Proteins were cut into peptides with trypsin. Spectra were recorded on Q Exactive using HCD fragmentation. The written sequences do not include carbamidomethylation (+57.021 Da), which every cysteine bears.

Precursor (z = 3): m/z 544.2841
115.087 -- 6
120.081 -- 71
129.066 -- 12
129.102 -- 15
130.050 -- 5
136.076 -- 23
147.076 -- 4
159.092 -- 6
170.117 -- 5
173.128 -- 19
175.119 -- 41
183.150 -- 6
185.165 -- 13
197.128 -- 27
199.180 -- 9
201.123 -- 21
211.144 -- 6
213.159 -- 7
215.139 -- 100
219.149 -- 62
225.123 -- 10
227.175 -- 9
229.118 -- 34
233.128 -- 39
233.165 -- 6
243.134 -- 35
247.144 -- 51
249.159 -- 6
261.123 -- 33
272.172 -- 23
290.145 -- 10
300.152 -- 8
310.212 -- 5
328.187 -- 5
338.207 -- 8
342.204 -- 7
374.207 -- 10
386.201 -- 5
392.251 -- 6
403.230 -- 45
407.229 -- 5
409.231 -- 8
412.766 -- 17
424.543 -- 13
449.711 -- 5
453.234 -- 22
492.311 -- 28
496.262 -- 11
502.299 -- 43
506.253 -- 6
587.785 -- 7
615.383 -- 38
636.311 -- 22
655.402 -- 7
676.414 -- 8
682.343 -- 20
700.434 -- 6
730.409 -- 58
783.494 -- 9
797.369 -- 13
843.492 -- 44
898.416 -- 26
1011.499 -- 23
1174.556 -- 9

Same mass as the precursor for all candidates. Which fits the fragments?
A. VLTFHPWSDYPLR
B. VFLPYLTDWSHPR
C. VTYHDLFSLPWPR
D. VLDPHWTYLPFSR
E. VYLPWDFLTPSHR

Pick B, VFLPYLTDWSHPR. Count of matched b and y ions: 2 for A, 14 for B, 3 for C, 3 for D and 2 for E.

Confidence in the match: 0.99
Fragment assignments: imm. F (120.081), imm. Y (136.076), imm. W (159.092), y1 (175.119), a2 (219.149), b2 (247.144), y2 (272.172), int LPY (374.207), y3 (409.231), y10^3 (424.543), y7^2 (449.711), y4 (496.262), y8^2 (506.253), y9^2 (587.785), y10^2 (636.311), y5 (682.343), y6 (797.369), y7 (898.416), y8 (1011.499), y9 (1174.556)
Probable co-eluting peptide: EIIDLVLDR, 2+, precursor 543.31. Ions: b2 (243.134), y2 (290.145), y3 (403.230), y4 (502.299), y5 (615.383), y6 (730.409), y7 (843.492)